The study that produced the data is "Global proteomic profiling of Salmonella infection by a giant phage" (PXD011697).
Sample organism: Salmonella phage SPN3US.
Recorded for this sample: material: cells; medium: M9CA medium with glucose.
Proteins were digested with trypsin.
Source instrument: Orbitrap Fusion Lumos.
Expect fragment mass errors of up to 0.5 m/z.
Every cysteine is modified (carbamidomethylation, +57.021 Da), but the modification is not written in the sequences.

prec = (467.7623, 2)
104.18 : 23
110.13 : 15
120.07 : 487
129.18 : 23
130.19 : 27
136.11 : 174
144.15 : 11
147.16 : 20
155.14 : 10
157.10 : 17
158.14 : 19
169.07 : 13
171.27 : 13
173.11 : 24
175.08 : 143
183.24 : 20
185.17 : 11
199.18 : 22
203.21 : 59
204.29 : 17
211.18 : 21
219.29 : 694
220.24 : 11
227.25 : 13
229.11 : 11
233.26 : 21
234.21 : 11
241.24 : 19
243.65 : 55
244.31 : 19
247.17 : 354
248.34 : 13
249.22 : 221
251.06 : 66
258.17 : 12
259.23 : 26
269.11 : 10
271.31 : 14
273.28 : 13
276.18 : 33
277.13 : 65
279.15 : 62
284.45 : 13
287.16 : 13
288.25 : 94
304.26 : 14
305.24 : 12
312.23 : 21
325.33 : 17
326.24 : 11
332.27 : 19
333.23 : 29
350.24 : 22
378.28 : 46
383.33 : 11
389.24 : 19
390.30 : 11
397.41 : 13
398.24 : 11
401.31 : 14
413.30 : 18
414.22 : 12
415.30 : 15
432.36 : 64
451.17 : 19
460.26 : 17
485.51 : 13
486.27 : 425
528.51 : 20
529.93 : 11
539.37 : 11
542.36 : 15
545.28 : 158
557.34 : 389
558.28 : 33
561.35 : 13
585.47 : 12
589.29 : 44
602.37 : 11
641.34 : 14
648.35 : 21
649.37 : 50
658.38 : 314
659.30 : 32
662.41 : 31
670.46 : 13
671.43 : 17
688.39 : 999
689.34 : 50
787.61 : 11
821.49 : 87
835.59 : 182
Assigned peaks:
* 175.08 = y1 +R
* 276.18 = y2 +T
* 486.27 = y4 +PL
* 243.65 = y4++
* 557.34 = y5 +A
* 279.15 = y5++
* 688.39 = y6 +M
* 835.59 = y7 +F
* 247.17 = b2 +VF
* 378.28 = b3 +M
* 259.23 = y2-NH3
* 219.29 = a2
* 350.24 = a3
* 104.18 = immonium M
* 120.07 = immonium F
* 558.28 = y5 isotope
* 689.34 = y6 isotope
Leading candidate: VFMAPLTR
Match confidence: firm
Modifications: none; Chemical formula: C43H71N11O10S; Calculated mass: 933.5106 Da; Error: -0.6 ppm; Matched intensity: 63%; Backbone bonds with an ion: 6 of 7; Precursor neutral mass: 933.510 Da; Stretches of unproven order: P5-L6